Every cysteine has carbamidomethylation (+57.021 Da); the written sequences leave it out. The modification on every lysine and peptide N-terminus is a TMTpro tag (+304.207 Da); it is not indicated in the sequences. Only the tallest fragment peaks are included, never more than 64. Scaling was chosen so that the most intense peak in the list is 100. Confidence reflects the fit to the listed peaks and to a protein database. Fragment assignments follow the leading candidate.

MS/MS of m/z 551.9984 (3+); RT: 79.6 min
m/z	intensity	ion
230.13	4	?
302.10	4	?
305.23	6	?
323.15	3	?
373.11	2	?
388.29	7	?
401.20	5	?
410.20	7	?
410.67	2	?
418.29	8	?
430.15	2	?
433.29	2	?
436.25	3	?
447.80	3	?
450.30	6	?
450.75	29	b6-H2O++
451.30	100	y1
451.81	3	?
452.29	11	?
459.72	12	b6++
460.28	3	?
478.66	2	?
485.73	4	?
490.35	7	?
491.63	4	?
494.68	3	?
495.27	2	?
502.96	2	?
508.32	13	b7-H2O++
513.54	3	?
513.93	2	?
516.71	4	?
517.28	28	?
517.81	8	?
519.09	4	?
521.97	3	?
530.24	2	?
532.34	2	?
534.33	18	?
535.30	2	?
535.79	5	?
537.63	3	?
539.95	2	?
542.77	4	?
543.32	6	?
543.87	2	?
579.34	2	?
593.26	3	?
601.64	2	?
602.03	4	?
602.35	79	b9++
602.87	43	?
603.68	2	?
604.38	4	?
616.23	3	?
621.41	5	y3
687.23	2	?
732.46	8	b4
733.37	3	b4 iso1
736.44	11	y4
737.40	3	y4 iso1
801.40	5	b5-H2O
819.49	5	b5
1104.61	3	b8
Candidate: LWGASVDAVK
Estimated confidence: 99%
Modifications: only the fixed ones | Share of listed intensity explained: 51% | Bond coverage: 6 of 9 | From protein: Peptidase M14 domain-containing protein (KY5_2482, A0A291Q6T9) | Measured neutral mass: 1652.973 Da | Stretches of unproven order: L1-A4

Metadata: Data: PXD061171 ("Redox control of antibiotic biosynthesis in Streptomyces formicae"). The sample is from Streptomyces formicae. Conditions of this sample: material: whole-cell biomass; medium: SFM agar; time: 5 days growth. The digesting enzyme was trypsin. MS2 spectra: CID, acquired on Orbitrap Eclipse. Expect fragment mass errors of up to 0.5 m/z.